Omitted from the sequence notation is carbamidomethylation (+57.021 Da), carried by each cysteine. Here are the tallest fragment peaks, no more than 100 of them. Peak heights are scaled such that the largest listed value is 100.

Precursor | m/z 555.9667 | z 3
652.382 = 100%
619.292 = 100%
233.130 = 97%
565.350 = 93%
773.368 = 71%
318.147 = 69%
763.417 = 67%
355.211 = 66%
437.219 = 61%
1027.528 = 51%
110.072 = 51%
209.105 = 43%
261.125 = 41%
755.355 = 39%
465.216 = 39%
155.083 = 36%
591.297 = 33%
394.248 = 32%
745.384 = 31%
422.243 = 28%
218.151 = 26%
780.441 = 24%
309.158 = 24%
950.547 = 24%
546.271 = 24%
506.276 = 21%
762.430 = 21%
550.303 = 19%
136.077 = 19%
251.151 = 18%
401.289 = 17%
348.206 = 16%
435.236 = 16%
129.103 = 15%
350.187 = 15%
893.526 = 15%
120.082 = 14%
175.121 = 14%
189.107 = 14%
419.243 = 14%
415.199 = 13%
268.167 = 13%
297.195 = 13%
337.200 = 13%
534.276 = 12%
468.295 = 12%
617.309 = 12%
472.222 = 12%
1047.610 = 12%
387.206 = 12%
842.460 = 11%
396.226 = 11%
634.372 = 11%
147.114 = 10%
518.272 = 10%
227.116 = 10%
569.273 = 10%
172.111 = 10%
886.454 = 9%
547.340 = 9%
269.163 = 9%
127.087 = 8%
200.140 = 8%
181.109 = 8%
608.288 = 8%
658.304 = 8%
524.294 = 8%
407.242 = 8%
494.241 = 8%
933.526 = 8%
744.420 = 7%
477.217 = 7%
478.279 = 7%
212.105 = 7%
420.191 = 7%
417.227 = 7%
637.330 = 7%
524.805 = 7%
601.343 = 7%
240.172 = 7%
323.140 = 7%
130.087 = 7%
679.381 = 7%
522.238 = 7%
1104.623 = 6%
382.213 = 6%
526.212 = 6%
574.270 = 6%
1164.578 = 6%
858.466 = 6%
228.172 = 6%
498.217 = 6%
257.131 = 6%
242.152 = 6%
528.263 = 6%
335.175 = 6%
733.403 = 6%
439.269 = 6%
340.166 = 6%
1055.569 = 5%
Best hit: LM[Oxidation]GFPGPGLQSPLHAK (0.99)
Chemical formula: C76H120N20O20S
Theoretical neutral mass: 1664.8708 Da
Bond coverage: 15 of 15
From protein: Vasorin (VASN, Q6EMK4)
Species: Homo sapiens
Peak assignments: immonium H (110.072), immonium F (120.082), int(PG-CO) (127.087), y1-H2O+ (129.103), y1-NH3+ (130.087), y1+ (147.114), int(PG) (155.083), int(HA-CO) (181.109), y2-H2O+ (200.140), int(HA) (209.105), int(GPG) (212.105), y2+ (218.151), a2+ (233.130), int(LQ) (242.152), int(LH) (251.151), b2+ (261.125), int(PGL) (268.167), int(PGPG) (309.158), b3+ (318.147), y3-H2O+ (337.200), int(PLH) (348.206), y3+ (355.211), y7-NH3++ (382.213), int(PGLQ) (396.226), int(PLHA) (419.243), int(PGPGL) (422.243), int(SPLH) (435.236), b4+ (465.216), y4+ (468.295), y15+++ (518.272), int(PGPGLQ) (550.303), y5+ (565.350), a6+ (591.297), y12++ (601.343), b6+ (619.292), y6-H2O+ (634.372), y6+ (652.382), b8-H2O+ (755.355), y7-H2O+ (762.430), y7-NH3+ (763.417), b8+ (773.368), y7+ (780.441), b9+ (886.454), y8+ (893.526), y9-NH3+ (933.526), y9+ (950.547), y10+ (1047.610), y11+ (1104.623)

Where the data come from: The origin of the sample is Homo sapiens. Frag. method: HCD.